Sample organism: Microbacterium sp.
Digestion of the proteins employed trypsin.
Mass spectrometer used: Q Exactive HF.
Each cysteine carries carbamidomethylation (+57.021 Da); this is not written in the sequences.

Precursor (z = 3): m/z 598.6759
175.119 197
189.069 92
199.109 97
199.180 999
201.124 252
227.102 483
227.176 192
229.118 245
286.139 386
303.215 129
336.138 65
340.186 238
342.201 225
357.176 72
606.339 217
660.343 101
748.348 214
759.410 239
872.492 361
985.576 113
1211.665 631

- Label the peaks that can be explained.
  y1+ +R (175.12), y2+ +K (303.22), y5+ +NNE (660.34), y6+ +V (759.41), y7+ +I (872.49), y8+ +I (985.58), y10+ +PE (1211.67), y10++ (606.34), b2+ +LI (227.18), b3+ +D (342.20), a2+ (199.18), internal-PE-CO (199.11), internal-ID-CO (201.12), internal-PE (227.10), internal-ID (229.12), internal-DLG (286.14), internal-PEI (340.19), internal-DLGA (357.18)

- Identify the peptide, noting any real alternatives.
  - LIDLGAPEIIVNNEKR - 0.99

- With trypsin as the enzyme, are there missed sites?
  Yes, 1; the enzyme did not cut after K15.

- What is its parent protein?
  DNA-directed RNA polymerase subunit beta' (rpoC, A0A147F9T3, Microbacterium testaceum), residues 357 to 372; the same sequence is also encoded elsewhere (other genes: 1).